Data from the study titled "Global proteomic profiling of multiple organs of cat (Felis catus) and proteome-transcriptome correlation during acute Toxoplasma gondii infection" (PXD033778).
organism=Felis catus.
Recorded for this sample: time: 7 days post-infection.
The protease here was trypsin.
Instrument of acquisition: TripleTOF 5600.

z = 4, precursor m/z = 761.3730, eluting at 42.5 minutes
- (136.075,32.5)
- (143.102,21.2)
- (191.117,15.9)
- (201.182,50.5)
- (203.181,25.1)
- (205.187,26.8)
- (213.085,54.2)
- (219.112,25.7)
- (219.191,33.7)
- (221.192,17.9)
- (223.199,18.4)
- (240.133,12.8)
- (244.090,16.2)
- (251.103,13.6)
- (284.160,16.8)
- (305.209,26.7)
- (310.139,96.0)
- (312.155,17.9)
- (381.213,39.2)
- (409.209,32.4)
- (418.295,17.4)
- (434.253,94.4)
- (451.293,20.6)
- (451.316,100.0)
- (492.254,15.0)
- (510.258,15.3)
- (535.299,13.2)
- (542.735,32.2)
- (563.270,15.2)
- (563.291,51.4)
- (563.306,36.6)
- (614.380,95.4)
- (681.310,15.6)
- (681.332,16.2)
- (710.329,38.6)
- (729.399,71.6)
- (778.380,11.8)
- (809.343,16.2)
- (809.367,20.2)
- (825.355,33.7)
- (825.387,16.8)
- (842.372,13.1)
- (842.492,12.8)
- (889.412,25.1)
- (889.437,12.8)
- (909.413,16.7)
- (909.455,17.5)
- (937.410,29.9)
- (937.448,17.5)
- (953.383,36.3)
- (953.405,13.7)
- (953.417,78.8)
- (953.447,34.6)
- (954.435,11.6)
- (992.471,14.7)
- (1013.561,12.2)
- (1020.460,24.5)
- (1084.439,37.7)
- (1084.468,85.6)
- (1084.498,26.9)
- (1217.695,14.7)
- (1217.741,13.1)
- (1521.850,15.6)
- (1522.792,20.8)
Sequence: (+304.21)-EEM(+15.99)DQMFAAFPPDVTGNLDYK(+304.21) (confident)
Modifications: an iTRAQ 8-plex tag on the N-terminus, oxidation on M3 and an iTRAQ 8-plex tag on K21; Elemental formula: C121[13C]14H204N30[15N]2O43S2; Error: +0.6 ppm; Matched intensity: 50%
Fragment matches:
- (136.075,32.5) Imm-Y
- (143.102,21.2) ?
- (191.117,15.9) ?
- (201.182,50.5) ?
- (203.181,25.1) ?
- (205.187,26.8) ?
- (213.085,54.2) ?
- (219.112,25.7) ?
- (219.191,33.7) ?
- (221.192,17.9) ?
- (223.199,18.4) ?
- (240.133,12.8) ?
- (244.090,16.2) ?
- (251.103,13.6) ?
- (284.160,16.8) ?
- (305.209,26.7) tag ion
- (310.139,96.0) int PPD
- (312.155,17.9) int PDV
- (381.213,39.2) ?
- (409.209,32.4) int PPDV
- (418.295,17.4) ?
- (434.253,94.4) b1
- (451.293,20.6) ?
- (451.316,100.0) y1
- (492.254,15.0) ?
- (510.258,15.3) ?
- (535.299,13.2) a2
- (542.735,32.2) ?
- (563.270,15.2) ?
- (563.291,51.4) b2
- (563.306,36.6) ?
- (614.380,95.4) y2
- (681.310,15.6) ?
- (681.332,16.2) ?
- (710.329,38.6) b3
- (729.399,71.6) y3
- (778.380,11.8) ?
- (809.343,16.2) ?
- (809.367,20.2) ?
- (825.355,33.7) b4
- (825.387,16.8) ?
- (842.372,13.1) ?
- (842.492,12.8) y4
- (889.412,25.1) b5-CH4SO
- (889.437,12.8) ?
- (909.413,16.7) ?
- (909.455,17.5) ?
- (937.410,29.9) ?
- (937.448,17.5) ?
- (953.383,36.3) ?
- (953.405,13.7) ?
- (953.417,78.8) b5
- (953.447,34.6) ?
- (954.435,11.6) ?
- (992.471,14.7) ?
- (1013.561,12.2) y6
- (1020.460,24.5) b6-CH4SO
- (1084.439,37.7) ?
- (1084.468,85.6) b6
- (1084.498,26.9) ?
- (1217.695,14.7) ?
- (1217.741,13.1) ?
- (1521.850,15.6) ?
- (1522.792,20.8) y11